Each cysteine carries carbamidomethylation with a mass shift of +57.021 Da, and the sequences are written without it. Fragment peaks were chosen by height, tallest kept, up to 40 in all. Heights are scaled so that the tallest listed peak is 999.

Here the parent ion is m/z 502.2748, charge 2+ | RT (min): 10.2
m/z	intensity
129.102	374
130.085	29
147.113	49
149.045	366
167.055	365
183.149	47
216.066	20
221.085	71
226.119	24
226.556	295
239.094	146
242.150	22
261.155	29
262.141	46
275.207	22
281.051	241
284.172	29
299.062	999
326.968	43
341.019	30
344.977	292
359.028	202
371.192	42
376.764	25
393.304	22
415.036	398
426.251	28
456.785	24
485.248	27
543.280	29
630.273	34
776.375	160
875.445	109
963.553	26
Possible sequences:
1) KVAEDKADK - fairly confident
Mods: none | Calculated mass: 1002.5346 Da | Precursor mass error: +0.5 ppm | Neutral mass: 1002.535 Da | Residues whose order the peaks leave open: A3-D5, K6-A7
Fragment matches: 129.10 y(1)-H2O | 776.38 y(7) | 875.45 y(8) | 147.11 y(1) | 262.14 y(2) | 130.09 y(1)-NH3 | 543.28 b(5)

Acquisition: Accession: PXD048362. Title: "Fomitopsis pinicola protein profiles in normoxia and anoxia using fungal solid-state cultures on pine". Sample origin: Fomitopsis pinicola. The proteins underwent trypsin digestion. The instrument was Orbitrap Exploris 480.